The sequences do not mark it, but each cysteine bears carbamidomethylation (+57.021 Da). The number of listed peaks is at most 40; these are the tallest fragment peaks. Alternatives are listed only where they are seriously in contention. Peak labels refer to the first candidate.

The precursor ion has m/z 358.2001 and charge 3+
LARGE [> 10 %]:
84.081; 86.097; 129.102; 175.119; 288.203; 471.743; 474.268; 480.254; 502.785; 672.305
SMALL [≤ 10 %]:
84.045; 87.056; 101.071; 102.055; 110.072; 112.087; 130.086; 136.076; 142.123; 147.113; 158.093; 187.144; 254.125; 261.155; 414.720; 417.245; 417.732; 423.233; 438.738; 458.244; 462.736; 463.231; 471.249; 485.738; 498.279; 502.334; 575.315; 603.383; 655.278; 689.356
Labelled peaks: 84.045 -> imm. E-H2O | 86.097 -> imm. L/I | 87.056 -> imm. N | 102.055 -> imm. E | 112.087 -> imm. R-NH3 | 158.093 -> y(1)-NH3+ | 175.119 -> y(1)+ | 288.203 -> y(2)+ | 414.720 -> y(7)-NH3++ | 417.245 -> y(3)+ | 423.233 -> y(7)++ | 471.249 -> y(8)-H2O++ | 471.743 -> y(8)-NH3++ | 474.268 -> y(4)+ | 480.254 -> y(8)++ | 498.279 -> b(4)+ | 575.315 -> y(5)+ | 689.356 -> y(6)+
Best candidate: INRNTGEIR
How sure: 0.99
Modified residues: none; Theoretical neutral mass: 1071.5785 Da; Mass error: -0.0 ppm; Matched intensity: 71%; Organism: Homo sapiens; Peptide ends: one end was not made by the enzyme; Order not fixed by the main ion series: none

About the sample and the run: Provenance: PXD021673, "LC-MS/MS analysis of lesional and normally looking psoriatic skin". Organism: Homo sapiens. Conditions of this sample: material: healthy skin; clinical group: healthy volunteer. The protease used was trypsin. Fragmentation: HCD; instrument: Q Exactive.